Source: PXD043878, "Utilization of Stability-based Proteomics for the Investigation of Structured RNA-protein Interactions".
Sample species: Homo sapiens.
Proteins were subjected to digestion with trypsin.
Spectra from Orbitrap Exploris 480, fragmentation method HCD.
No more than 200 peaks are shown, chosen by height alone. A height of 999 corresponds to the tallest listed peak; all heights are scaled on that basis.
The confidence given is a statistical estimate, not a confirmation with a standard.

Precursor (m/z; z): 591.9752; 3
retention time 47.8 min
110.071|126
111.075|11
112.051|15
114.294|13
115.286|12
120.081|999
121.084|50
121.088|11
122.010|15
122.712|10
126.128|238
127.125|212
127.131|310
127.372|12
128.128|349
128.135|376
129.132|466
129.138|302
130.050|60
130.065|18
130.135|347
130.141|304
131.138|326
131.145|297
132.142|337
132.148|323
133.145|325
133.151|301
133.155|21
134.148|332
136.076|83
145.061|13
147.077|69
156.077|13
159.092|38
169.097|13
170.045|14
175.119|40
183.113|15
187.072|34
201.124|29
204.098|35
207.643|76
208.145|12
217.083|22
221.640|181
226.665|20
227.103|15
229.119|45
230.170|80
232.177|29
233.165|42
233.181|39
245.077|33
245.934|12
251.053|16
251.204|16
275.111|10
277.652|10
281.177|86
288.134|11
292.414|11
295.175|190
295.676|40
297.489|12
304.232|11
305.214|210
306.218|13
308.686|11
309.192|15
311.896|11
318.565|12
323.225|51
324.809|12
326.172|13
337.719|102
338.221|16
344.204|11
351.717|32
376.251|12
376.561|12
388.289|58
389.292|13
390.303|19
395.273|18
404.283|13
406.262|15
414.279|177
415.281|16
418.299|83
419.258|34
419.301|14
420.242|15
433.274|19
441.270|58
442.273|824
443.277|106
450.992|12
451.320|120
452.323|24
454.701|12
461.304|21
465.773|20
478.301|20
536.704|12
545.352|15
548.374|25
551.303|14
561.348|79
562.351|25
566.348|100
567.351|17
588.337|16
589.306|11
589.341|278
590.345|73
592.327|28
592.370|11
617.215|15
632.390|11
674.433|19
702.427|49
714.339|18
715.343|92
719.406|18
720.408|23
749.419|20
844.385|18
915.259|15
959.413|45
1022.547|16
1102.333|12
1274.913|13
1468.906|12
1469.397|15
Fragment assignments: 120.081 (imm(F)), 442.273 (b1), 129.132 (tag reporter), 128.135 (tag reporter), 128.128 (tag reporter), 130.135 (tag reporter), 132.142 (tag reporter), 134.148 (tag reporter), 131.138 (tag reporter), 133.145 (tag reporter), 132.148 (tag reporter), 127.131 (tag reporter), 130.141 (tag reporter), 129.138 (tag reporter), 133.151 (tag reporter), 131.145 (tag reporter), 589.341 (b2), 126.128 (tag reporter), 127.125 (tag reporter), 305.214 (whole tag), 295.175 (b2++), 221.640 (b1++), 414.279 (a1), 110.071 (imm(H)), 451.320 (y1), 443.277 (b1 M+1), 566.348 (y2), 715.343 (y3), 561.348 (a2), 590.345 (b2 M+1), 121.084 (imm(F) M+1), 702.427 (b3), 959.413 (y5), 229.119 (internal LD), 295.676 (b2++ M+1), 245.077 (internal DE), 351.717 (b3++), 201.124 (internal LD-CO), 562.351 (a2 M+1), 452.323 (y1 M+1), 217.083 (internal DE-CO), 133.155 (tag reporter), 465.773 (b5++), 674.433 (a3), 844.385 (y4), 567.351 (y2 M+1), 415.281 (a1 M+1), 306.218 (whole tag M+1), 111.075 (imm(H) M+1)
Proposed peptide: [TMTpro]-HFILDEC[Methylthio]DK[TMTpro] (near certain)
Modified residues: a TMTpro tag on the N-terminus, methylthio (MMTS) blocking on C7 and a TMTpro tag on K9; Cleavages seen: 8 of 8; Neutral mass: 1772.904 Da; Residues the ladder does not order: none